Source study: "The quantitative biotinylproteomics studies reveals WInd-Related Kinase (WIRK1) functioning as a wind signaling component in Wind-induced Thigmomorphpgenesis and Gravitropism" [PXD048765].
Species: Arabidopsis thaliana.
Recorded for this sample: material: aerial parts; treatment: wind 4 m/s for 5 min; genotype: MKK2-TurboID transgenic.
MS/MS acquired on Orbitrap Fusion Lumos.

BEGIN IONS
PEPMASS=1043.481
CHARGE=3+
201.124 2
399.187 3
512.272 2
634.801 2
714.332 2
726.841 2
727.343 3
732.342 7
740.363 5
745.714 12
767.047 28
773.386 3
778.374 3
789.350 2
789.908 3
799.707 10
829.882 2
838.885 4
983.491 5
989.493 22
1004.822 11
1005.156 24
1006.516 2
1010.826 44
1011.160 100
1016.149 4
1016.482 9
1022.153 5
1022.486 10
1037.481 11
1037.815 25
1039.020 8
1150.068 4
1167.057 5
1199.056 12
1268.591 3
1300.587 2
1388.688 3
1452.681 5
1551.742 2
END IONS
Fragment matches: no ion series assigned
Interpretation: no peptide assigned
Precursor neutral mass: 3127.421 Da